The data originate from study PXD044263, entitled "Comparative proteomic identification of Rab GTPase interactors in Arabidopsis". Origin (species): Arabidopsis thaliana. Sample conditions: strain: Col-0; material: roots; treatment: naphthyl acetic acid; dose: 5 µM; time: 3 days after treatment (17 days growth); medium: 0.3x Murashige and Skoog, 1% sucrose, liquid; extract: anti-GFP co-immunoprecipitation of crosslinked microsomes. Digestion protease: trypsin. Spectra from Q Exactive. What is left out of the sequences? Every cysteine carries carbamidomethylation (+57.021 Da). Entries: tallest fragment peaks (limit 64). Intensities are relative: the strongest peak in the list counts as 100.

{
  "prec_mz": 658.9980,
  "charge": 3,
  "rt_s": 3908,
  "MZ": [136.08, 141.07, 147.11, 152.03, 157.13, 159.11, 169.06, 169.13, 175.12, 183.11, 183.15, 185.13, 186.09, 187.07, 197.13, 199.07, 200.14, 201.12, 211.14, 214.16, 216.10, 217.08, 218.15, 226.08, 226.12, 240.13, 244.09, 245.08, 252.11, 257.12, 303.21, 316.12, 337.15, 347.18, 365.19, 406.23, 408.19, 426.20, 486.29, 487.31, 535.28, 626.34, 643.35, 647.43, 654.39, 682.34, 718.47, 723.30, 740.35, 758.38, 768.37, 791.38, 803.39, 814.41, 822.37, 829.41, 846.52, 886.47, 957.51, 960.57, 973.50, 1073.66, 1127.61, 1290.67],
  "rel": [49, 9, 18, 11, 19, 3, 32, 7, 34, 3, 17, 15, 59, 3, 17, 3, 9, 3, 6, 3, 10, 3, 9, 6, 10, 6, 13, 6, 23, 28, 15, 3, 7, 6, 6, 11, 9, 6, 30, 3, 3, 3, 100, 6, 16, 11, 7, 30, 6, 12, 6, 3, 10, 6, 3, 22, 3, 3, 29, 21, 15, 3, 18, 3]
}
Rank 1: GQALADEYGIKFFETSAK
Chance of being right: 99%
Could also be: none
PTMs: none
Elemental formula: C90H135N21O29
Matched intensity: 37%
Bond coverage: 12 of 17
Order not fixed by the main ion series: G1-Q2, A5-E7, G9-I10, T15-S16
Peak assignments: imm Y at 136.08; y1 at 147.11; b2-17 at 169.06; b2 at 186.09; y2-18 at 200.14; y2-17 at 201.12; y2 at 218.15; b3 at 257.12; int(ADE) at 316.12; y4 at 406.23; y5 at 535.28; y6 at 682.34; y14^2+ at 803.39; y7 at 829.41; y16-18^2+ at 886.47; y8 at 957.51; y10 at 1127.61; y11 at 1290.67